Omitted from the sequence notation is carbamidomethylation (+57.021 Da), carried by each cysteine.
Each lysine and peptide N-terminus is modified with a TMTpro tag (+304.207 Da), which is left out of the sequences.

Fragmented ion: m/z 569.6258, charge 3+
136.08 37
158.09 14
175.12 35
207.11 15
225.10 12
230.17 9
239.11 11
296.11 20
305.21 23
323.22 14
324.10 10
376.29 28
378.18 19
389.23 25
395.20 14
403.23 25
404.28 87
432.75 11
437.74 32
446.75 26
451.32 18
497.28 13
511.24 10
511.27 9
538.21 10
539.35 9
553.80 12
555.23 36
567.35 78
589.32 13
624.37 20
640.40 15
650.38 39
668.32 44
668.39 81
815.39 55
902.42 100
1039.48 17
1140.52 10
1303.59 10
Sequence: VYTHSFLCYGR
Est. probability: 0.99
Alternatives: none close
Mass error: -0.9 ppm
Matched intensity: 86%
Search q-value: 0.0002
Observed mass: 1705.856 Da
Residues the ladder does not order: Y9-G10
Annotated peaks: 136.08: imm. Y, 158.09: y1-NH3, 175.12: y1, 225.10: int(HS), 239.11: int(TH), 296.11: int(CY-CO), 305.21: intact tag, 324.10: int(CY), 376.29: a1, 378.18: y3-NH3, 395.20: y3, 403.23: b4^2, 404.28: b1, 437.74: b5-H2O^2, 446.75: b5^2, 511.24: y8-H2O^2, 511.27: b6-H2O^2, 538.21: y4-NH3, 539.35: a2, 555.23: y4, 567.35: b2, 640.40: a3, 650.38: b3-H2O, 668.32: y5, 668.39: b3, 815.39: y6, 902.42: y7, 1039.48: y8, 1140.52: y9, 1303.59: y10

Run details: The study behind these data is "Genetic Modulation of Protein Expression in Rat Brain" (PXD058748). Sample origin: Rattus norvegicus. Conditions of this sample: material: whole brain. The proteins underwent trypsin digestion. Instrument = Orbitrap Fusion; fragmentation = HCD.